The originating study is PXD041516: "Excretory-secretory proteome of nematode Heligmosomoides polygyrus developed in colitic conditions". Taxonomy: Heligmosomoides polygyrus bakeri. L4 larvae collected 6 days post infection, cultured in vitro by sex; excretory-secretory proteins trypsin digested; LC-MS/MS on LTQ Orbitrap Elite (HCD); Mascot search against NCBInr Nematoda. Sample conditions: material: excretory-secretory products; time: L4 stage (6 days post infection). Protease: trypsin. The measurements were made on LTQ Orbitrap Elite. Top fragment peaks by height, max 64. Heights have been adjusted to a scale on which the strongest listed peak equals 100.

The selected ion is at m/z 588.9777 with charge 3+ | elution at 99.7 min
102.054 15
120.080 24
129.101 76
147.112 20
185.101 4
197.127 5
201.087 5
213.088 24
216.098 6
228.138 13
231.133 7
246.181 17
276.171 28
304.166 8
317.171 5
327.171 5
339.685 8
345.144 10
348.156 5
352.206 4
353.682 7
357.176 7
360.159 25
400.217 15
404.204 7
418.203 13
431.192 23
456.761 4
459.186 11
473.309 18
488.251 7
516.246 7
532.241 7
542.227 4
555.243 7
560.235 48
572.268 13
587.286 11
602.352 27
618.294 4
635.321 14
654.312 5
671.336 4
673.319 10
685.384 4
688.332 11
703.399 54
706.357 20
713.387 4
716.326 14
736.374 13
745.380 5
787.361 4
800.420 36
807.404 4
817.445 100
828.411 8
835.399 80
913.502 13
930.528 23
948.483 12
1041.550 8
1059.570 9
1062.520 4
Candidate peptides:
- FKPDFAEINTENIVK [0.99]
Calculated monoisotopic mass: 1763.9094 Da | Intensity explained: 82% | Backbone bonds with an ion: 11 of 14 | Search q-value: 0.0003 | Organism: Heligmosomoides polygyrus | Measured neutral mass: 1763.911 Da | Order not shown by the fragments: F1-K2, P3-D4, N12-I13
What each peak is:
102.054 15 Imm-E
120.080 24 Imm-F
129.101 76 y1-H2O
147.112 20 y1
185.101 4 none
197.127 5 none
201.087 5 internal-AE
213.088 24 internal-PD
216.098 6 internal-NT
228.138 13 none
231.133 7 none
246.181 17 y2
276.171 28 b2
304.166 8 none
317.171 5 none
327.171 5 none
339.685 8 none
345.144 10 internal-NTE
348.156 5 internal-FAE
352.206 4 y6++
353.682 7 b6++
357.176 7 internal-EIN
360.159 25 none
400.217 15 y7-H2O++
404.204 7 none
418.203 13 b7++
431.192 23 internal-PDFA
456.761 4 y8-H2O++
459.186 11 internal-NTEN
473.309 18 y4
488.251 7 b4
516.246 7 none
532.241 7 none
542.227 4 none
555.243 7 none
560.235 48 internal-PDFAE
572.268 13 none
587.286 11 none
602.352 27 y5
618.294 4 b5-NH3
635.321 14 b5
654.312 5 none
671.336 4 none
673.319 10 internal-PDFAEI
685.384 4 y6-H2O
688.332 11 none
703.399 54 y6
706.357 20 b6
713.387 4 none
716.326 14 none
736.374 13 y13-H2O++
745.380 5 y13++
787.361 4 none
800.420 36 y7-NH3
807.404 4 a7
817.445 100 y7
828.411 8 none
835.399 80 b7
913.502 13 y8-NH3
930.528 23 y8
948.483 12 b8
1041.550 8 y9-H2O
1059.570 9 y9
1062.520 4 b9